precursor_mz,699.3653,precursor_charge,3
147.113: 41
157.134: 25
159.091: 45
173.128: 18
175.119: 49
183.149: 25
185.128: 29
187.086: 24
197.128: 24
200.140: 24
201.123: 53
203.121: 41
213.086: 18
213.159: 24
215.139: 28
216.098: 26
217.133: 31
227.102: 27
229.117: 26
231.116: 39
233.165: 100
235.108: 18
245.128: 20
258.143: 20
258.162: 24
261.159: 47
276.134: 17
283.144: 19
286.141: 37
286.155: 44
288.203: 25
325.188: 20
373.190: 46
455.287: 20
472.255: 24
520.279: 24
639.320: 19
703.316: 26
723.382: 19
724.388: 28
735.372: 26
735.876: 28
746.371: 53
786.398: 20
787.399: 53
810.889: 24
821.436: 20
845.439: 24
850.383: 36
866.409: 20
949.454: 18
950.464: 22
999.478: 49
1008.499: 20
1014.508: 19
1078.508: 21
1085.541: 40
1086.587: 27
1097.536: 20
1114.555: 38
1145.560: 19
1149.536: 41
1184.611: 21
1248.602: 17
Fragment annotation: 147.113 y1 +K, 520.279 y4 +FPE, 746.371 y6 +PE, 845.439 y7 +V, 1008.499 y8 +Y, 1145.560 y9 +H, 735.372 y12++ +PVQ, 286.141 b2 +(cam)-LD, 724.388 b6, 258.143 a2, 735.876 y12++ iso1
Sequence: (cam)-LDLDLPVQHYVPEFPEK
Conf.: medium
Measured neutral mass: 2095.074 Da

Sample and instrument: Species: Mus musculus. Conditions of this sample: genotype: wild type. Digestion enzyme: trypsin. Acquisition details: instrument Q Exactive Plus, fragmentation HCD.